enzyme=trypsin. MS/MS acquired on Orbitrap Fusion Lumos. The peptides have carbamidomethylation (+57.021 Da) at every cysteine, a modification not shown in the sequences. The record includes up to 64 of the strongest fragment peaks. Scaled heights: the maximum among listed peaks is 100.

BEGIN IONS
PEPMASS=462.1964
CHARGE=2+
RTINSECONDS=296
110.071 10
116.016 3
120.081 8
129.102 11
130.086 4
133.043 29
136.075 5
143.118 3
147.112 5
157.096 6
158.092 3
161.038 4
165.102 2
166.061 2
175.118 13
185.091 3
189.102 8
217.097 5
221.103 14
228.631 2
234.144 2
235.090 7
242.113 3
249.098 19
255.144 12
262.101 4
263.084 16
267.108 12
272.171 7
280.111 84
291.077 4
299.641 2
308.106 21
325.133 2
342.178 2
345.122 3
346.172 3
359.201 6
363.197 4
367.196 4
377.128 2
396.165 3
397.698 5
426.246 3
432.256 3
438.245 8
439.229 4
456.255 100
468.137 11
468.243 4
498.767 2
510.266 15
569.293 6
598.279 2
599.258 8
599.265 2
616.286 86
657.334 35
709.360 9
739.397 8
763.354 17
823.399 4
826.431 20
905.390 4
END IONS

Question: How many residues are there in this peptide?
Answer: The peptide has 7 residues.

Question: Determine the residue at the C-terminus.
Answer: Arginine (R).

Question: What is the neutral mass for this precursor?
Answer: 922.378 Da, where the mass equals 2 times (m/z − 1.00728).

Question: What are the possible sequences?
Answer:
  CFCPSPR - 99%

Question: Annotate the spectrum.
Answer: imm. F at 120.081; a1+ at 133.043; internal-PS-CO at 157.096; y1-NH3+ at 158.092; y1+ at 175.118; internal-PS at 185.091; y4++ at 228.631; y2-NH3+ at 255.144; y2+ at 272.171; a2+ at 280.111; y5-H2O++ at 299.641; b2+ at 308.106; y3-NH3+ at 342.178; internal-CPS at 345.122; y3+ at 359.201; y4-H2O+ at 438.245; y4-NH3+ at 439.229; y4+ at 456.255; b3+ at 468.137; y5-H2O+ at 598.279; y5-NH3+ at 599.258; y5+ at 616.286; y6+ at 763.354

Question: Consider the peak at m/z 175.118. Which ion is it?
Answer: mz=175.118; ion=y1+; description=the last residue (R), charge 1+